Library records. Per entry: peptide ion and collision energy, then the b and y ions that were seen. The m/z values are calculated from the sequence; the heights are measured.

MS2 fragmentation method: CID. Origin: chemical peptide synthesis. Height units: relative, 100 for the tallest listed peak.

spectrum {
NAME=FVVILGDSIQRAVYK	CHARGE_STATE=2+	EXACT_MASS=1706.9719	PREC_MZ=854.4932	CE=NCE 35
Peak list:
* 247.144 = 8 (b2)
* 310.176 = 22 (y2)
* 346.213 = 26 (b3)
* 409.245 = 4 (y3)
* 439.266 = 1 (y7(2+))
* 459.297 = 21 (b4)
* 480.282 = 5 (y4)
* 482.782 = 5 (y8(2+))
* 540.296 = 1 (y9(2+))
* 568.807 = 3 (y10(2+))
* 572.381 = 14 (b5)
* 614.856 = 13 (b11(2+))
* 625.349 = 16 (y11(2+))
* 629.402 = 4 (b6)
* 636.383 = 17 (y5)
* 650.375 = 12 (b12(2+))
* 681.891 = 27 (y12(2+))
* 699.909 = 2 (b13(2+))
* 731.425 = 39 (y13(2+))
* 744.429 = 15 (b7)
* 764.441 = 15 (y6)
* 780.959 = 5 (y14(2+))
* 781.440 = 5 (b14(2+))
* 831.461 = 8 (b8)
* 877.525 = 8 (y7)
* 944.545 = 2 (b9)
* 964.557 = 97 (y8)
* 1072.604 = 2 (b10)
* 1079.584 = 20 (y9)
* 1136.606 = 100 (y10)
* 1228.705 = 9 (b11)
* 1249.690 = 50 (y11)
* 1299.742 = 16 (b12)
* 1362.774 = 16 (y12)
* 1398.810 = 83 (b13)
* 1461.842 = 7 (y13)
* 1560.911 = 1 (y14)
* 1561.874 = 18 (b14)
}

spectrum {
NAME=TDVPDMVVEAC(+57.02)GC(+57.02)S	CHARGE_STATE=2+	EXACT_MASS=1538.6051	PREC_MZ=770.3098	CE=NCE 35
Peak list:
* 217.082 = 1 (b2)
* 266.081 = 1 (y2)
* 316.150 = 6 (b3)
* 323.102 = 3 (y3)
* 413.203 = 1 (b4)
* 483.133 = 16 (y4)
* 528.230 = 2 (b5)
* 554.170 = 29 (y5)
* 659.271 = 27 (b6)
* 683.212 = 99 (y6)
* 758.339 = 88 (b7)
* 782.281 = 94 (y7)
* 857.407 = 100 (b8)
* 881.349 = 28 (y8)
* 986.450 = 30 (b9)
* 1012.390 = 5 (y9)
* 1057.487 = 23 (b10)
* 1127.417 = 1 (y10)
* 1217.518 = 10 (b11)
* 1224.469 = 30 (y11)
* 1274.539 = 1 (b12)
* 1434.570 = 1 (b13)
}

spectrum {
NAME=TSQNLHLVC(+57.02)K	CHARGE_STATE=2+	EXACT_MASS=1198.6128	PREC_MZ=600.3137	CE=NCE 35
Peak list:
* 189.087 = 4 (b2)
* 307.143 = 60 (y2)
* 317.146 = 3 (b3)
* 328.681 = 1 (y5(2+))
* 341.169 = 3 (b6(2+))
* 385.223 = 1 (y6(2+))
* 406.212 = 45 (y3)
* 431.188 = 22 (b4)
* 442.245 = 4 (y7(2+))
* 447.246 = 1 (b8(2+))
* 506.274 = 47 (y8(2+))
* 519.296 = 63 (y4)
* 527.261 = 18 (b9(2+))
* 544.273 = 28 (b5)
* 549.790 = 39 (y9(2+))
* 656.355 = 100 (y5)
* 681.331 = 36 (b6)
* 769.439 = 34 (y6)
* 794.416 = 44 (b7)
* 883.482 = 60 (y7)
* 893.484 = 79 (b8)
* 1011.540 = 16 (y8)
* 1053.515 = 37 (b9)
* 1098.572 = 1 (y9)
}

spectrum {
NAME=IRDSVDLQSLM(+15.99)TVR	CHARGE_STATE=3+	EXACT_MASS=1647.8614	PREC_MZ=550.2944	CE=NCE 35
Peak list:
* 175.119 = 9 (y1)
* 188.121 = 1 (y3(2+))
* 193.113 = 1 (b3(2+))
* 236.629 = 1 (b4(2+))
* 261.639 = 2 (y4(2+))
* 270.192 = 2 (b2)
* 274.187 = 11 (y2)
* 286.164 = 1 (b5(2+))
* 318.181 = 11 (y5(2+))
* 343.677 = 7 (b6(2+))
* 361.697 = 27 (y6(2+))
* 375.235 = 28 (y3)
* 385.219 = 1 (b3)
* 400.219 = 28 (b7(2+))
* 425.726 = 17 (y7(2+))
* 464.248 = 86 (b8(2+))
* 472.251 = 2 (b4)
* 482.268 = 14 (y8(2+))
* 507.764 = 29 (b9(2+))
* 522.270 = 81 (y4)
* 539.782 = 9 (y9(2+))
* 564.306 = 17 (b10(2+))
* 571.320 = 13 (b5)
* 589.316 = 1 (y10(2+))
* 632.832 = 1 (y11(2+))
* 635.354 = 55 (y5)
* 637.824 = 17 (b11(2+))
* 686.347 = 46 (b6)
* 688.348 = 19 (b12(2+))
* 690.345 = 1 (y12(2+))
* 722.387 = 100 (y6)
* 737.882 = 23 (b13(2+))
* 768.396 = 1 (y13(2+))
* 799.431 = 32 (b7)
* 850.445 = 16 (y7)
* 927.489 = 17 (b8)
* 963.529 = 1 (y8)
* 1014.521 = 5 (b9)
* 1078.556 = 1 (y9)
* 1127.605 = 2 (b10)
* 1274.641 = 1 (b11)
}

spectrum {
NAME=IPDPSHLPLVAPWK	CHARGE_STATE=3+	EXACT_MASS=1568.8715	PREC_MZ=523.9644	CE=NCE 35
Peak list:
* 147.113 = 1 (y1)
* 167.100 = 1 (y2(2+))
* 211.144 = 6 (b2)
* 215.626 = 1 (y3(2+))
* 251.145 = 1 (y4(2+))
* 300.679 = 1 (y5(2+))
* 324.161 = 15 (b6(2+))
* 326.171 = 3 (b3)
* 333.192 = 1 (y2)
* 357.221 = 1 (y6(2+))
* 380.703 = 24 (b7(2+))
* 405.747 = 100 (y7(2+))
* 423.224 = 1 (b4)
* 429.229 = 5 (b8(2+))
* 430.245 = 6 (y3)
* 462.289 = 8 (y8(2+))
* 501.282 = 8 (y4)
* 510.256 = 1 (b5)
* 530.819 = 1 (y9(2+))
* 535.306 = 3 (b10(2+))
* 570.824 = 2 (b11(2+))
* 574.335 = 1 (y10(2+))
* 600.350 = 18 (y5)
* 619.351 = 1 (b12(2+))
* 622.861 = 18 (y11(2+))
* 647.315 = 34 (b6)
* 680.375 = 36 (y12(2+))
* 712.390 = 1 (b13(2+))
* 713.434 = 6 (y6)
* 728.901 = 88 (y13(2+))
* 760.399 = 52 (b7)
* 810.487 = 47 (y7)
* 857.452 = 1 (b8)
* 923.571 = 1 (y8)
* 970.536 = 1 (b9)
* 1060.630 = 1 (y9)
* 1069.604 = 1 (b10)
* 1140.641 = 1 (b11)
* 1244.715 = 1 (y11)
}

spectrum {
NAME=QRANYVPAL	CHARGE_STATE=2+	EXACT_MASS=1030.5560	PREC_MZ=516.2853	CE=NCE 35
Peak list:
* 203.139 = 1 (y2)
* 285.167 = 1 (b2)
* 300.192 = 82 (y3)
* 317.159 = 1 (b5(2+))
* 356.204 = 1 (b3)
* 366.693 = 2 (b6(2+))
* 399.260 = 5 (y4)
* 415.219 = 7 (b7(2+))
* 450.738 = 18 (b8(2+))
* 452.256 = 1 (y8(2+))
* 470.247 = 1 (b4)
* 562.324 = 1 (y5)
* 633.310 = 4 (b5)
* 676.366 = 1 (y6)
* 732.379 = 100 (b6)
* 747.404 = 1 (y7)
* 900.469 = 1 (b8)
* 903.505 = 1 (y8)
}

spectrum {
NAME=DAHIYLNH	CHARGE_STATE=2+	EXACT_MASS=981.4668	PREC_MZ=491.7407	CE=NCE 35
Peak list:
* 156.077 = 10 (y1)
* 187.071 = 1 (b2)
* 219.111 = 1 (b4(2+))
* 270.120 = 6 (y2)
* 324.130 = 39 (b3)
* 330.179 = 1 (y5(2+))
* 357.184 = 1 (b6(2+))
* 383.204 = 7 (y3)
* 398.709 = 100 (y6(2+))
* 414.206 = 1 (b7(2+))
* 434.227 = 28 (y7(2+))
* 437.214 = 20 (b4)
* 546.267 = 43 (y4)
* 600.278 = 8 (b5)
* 659.351 = 35 (y5)
* 713.362 = 8 (b6)
* 796.410 = 2 (y6)
* 827.405 = 17 (b7)
* 867.447 = 1 (y7)
}

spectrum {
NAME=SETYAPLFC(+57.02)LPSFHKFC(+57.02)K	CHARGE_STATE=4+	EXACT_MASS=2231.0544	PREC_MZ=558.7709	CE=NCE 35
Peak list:
* 217.082 = 11 (b2)
* 240.460 = 1 (y5(3+))
* 289.483 = 1 (y6(3+))
* 307.143 = 1 (y2)
* 318.130 = 4 (b3)
* 318.494 = 4 (y7(3+))
* 350.845 = 3 (y8(3+))
* 360.187 = 2 (y5(2+))
* 388.539 = 2 (y9(3+))
* 433.721 = 1 (y6(2+))
* 441.883 = 21 (y10(3+))
* 477.237 = 2 (y7(2+))
* 481.193 = 3 (b4)
* 490.906 = 55 (y11(3+))
* 525.763 = 75 (y8(2+))
* 552.230 = 5 (b5)
* 582.305 = 43 (y9(2+))
* 582.307 = 43 (y4)
* 584.630 = 16 (y14(3+))
* 593.624 = 1 (b15(3+))
* 638.985 = 9 (y15(3+))
* 642.647 = 1 (b16(3+))
* 649.283 = 9 (b6)
* 662.320 = 100 (y10(2+))
* 695.990 = 4 (b17(3+))
* 715.681 = 4 (y17(3+))
* 719.366 = 2 (y5)
* 735.855 = 66 (y11(2+))
* 762.367 = 17 (b7)
* 792.397 = 7 (y12(2+))
* 825.885 = 1 (b14(2+))
* 840.923 = 20 (y13(2+))
* 866.434 = 1 (y6)
* 876.442 = 19 (y14(2+))
* 889.932 = 1 (b15(2+))
* 909.435 = 3 (b8)
* 953.466 = 1 (y7)
* 957.973 = 1 (y15(2+))
* 1008.497 = 1 (y16(2+))
* 1043.482 = 1 (b17(2+))
* 1050.519 = 1 (y8)
* 1069.466 = 1 (b9)
* 1073.018 = 1 (y17(2+))
* 1163.603 = 1 (y9)
* 1182.550 = 1 (b10)
}

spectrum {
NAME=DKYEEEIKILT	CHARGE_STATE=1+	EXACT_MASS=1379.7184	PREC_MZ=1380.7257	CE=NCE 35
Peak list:
* 407.193 = 1 (b3)
* 474.329 = 1 (y4)
* 536.235 = 1 (b4)
* 587.413 = 1 (y5)
* 665.278 = 2 (b5)
* 716.455 = 1 (y6)
* 794.320 = 4 (b6)
* 845.498 = 1 (y7)
* 907.404 = 25 (b7)
* 974.540 = 1 (y8)
* 1035.499 = 20 (b8)
* 1137.604 = 1 (y9)
* 1148.583 = 72 (b9)
* 1261.667 = 100 (b10)
* 1265.699 = 6 (y10)
}

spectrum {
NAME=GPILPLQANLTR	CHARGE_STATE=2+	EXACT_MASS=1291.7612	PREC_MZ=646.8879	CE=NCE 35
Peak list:
* 268.166 = 11 (b3)
* 276.167 = 2 (y2)
* 381.250 = 17 (b4)
* 389.251 = 1 (y3)
* 408.240 = 1 (y7(2+))
* 456.767 = 10 (y8(2+))
* 478.302 = 1 (b5)
* 503.294 = 3 (y4)
* 513.309 = 19 (y9(2+))
* 569.851 = 1 (y10(2+))
* 574.331 = 6 (y5)
* 591.386 = 3 (b6)
* 618.377 = 1 (y11(2+))
* 702.389 = 6 (y6)
* 719.445 = 3 (b7)
* 790.482 = 2 (b8)
* 815.473 = 3 (y7)
* 904.525 = 1 (b9)
* 912.526 = 100 (y8)
* 1017.609 = 1 (b10)
* 1025.610 = 13 (y9)
* 1118.657 = 1 (b11)
* 1138.694 = 1 (y10)
}